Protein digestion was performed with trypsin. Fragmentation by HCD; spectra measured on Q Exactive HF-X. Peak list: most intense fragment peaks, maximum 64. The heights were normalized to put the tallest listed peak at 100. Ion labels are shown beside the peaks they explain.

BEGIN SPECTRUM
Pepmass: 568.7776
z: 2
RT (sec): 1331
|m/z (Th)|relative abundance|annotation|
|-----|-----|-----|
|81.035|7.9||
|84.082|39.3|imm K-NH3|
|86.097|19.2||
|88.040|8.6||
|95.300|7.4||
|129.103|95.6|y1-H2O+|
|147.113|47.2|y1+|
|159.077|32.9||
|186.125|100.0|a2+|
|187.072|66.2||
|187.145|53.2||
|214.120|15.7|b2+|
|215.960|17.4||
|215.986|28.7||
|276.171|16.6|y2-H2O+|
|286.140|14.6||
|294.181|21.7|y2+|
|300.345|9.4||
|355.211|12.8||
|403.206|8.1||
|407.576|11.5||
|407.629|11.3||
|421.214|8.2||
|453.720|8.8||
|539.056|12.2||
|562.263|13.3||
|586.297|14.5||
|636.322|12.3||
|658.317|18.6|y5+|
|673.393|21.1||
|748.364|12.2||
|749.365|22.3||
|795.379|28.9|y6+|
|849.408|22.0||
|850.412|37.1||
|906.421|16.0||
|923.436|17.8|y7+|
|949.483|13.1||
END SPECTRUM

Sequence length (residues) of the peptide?
It contains 9 residues.

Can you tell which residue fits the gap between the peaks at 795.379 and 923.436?
The distance between the peaks is 128.057, which fits the residue mass of glutamine (Q), 128.059.

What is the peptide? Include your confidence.
1. NVQHNSYFK (prob. 99%)